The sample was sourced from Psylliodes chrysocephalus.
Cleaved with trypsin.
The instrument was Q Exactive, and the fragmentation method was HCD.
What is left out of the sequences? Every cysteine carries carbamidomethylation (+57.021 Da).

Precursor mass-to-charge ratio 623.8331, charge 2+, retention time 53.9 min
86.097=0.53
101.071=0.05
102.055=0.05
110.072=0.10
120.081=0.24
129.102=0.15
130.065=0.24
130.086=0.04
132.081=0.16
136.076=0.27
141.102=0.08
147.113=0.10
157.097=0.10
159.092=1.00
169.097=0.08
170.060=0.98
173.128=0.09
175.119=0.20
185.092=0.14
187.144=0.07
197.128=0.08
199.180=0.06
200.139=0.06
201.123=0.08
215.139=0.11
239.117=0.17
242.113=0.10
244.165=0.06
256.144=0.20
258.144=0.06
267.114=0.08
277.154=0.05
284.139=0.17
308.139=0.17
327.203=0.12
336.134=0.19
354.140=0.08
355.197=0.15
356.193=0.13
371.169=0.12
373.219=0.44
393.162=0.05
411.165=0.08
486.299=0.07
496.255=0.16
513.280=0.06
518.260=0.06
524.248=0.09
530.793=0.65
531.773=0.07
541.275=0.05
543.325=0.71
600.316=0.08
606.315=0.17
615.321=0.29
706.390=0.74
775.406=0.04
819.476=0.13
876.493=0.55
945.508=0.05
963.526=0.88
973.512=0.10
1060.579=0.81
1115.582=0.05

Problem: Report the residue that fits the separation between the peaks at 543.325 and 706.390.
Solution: A difference of 163.065 is observed; it matches tyrosine (Y), residue mass 163.063.

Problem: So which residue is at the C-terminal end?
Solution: Arginine (R).

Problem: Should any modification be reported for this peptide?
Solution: Negative.

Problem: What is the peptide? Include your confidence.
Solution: WPSGLYGLPTR (confident)

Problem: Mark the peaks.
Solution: 86.097: Imm-L/I; 136.076: Imm-Y; 157.097: internal PS-CO; 159.092: Imm-W; 175.119: y1; 185.092: internal PS; 242.113: internal PSG; 256.144: a2; 258.144: internal SGL; 277.154: internal LY; 284.139: b2; 355.197: internal PSGL; 356.193: y3-NH3; 371.169: b3; 373.219: y3; 486.299: y4; 513.280: a5; 518.260: internal PSGLY; 530.793: y10(2+); 541.275: b5; 543.325: y5; 615.321: p-NH3(2+); 706.390: y6; 819.476: y7; 876.493: y8; 945.508: y9-H2O; 963.526: y9; 1060.579: y10

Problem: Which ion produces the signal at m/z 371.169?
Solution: It is b3 at m/z 371.169: the first 3 residues (WPS), charge 1+.